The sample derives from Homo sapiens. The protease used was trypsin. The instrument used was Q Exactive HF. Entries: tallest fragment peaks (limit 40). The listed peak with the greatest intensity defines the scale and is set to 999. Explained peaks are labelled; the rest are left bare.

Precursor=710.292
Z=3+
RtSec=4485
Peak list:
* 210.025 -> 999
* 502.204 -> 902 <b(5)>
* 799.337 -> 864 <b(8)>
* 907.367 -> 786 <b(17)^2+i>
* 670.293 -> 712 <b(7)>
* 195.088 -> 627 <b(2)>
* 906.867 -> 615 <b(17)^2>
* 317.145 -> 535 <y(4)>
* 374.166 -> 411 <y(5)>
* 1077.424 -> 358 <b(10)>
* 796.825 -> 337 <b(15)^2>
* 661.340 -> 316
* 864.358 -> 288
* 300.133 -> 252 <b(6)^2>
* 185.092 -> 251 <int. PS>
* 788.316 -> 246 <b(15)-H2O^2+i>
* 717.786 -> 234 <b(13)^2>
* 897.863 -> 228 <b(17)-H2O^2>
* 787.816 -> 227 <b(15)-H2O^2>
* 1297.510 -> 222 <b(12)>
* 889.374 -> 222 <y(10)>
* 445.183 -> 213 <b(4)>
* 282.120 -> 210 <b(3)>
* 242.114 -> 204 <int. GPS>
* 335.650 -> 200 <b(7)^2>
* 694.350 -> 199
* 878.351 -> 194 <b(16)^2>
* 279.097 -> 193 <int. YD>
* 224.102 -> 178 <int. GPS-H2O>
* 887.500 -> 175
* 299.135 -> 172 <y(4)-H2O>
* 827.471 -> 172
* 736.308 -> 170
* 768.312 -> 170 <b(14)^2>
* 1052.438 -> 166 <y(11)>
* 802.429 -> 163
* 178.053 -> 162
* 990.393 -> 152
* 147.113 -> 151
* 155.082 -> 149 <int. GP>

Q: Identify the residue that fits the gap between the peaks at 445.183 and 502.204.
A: The gap amounts to 57.021; the matching residue is glycine (G) at residue mass 57.021.

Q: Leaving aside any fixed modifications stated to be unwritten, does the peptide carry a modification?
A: No.

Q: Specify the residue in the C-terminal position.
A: Glycine (G).

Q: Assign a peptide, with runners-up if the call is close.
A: HGSYGPAEYDYGHTGYGPSGG (prob. 0.99)

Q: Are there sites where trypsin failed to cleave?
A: None were missed.

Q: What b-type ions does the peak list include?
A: b2, b3, b4, b5, b6, b7, b8, b10, b12, b13, b14, b15, b16 and b17.

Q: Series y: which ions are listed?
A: y4, y5, y10 and y11.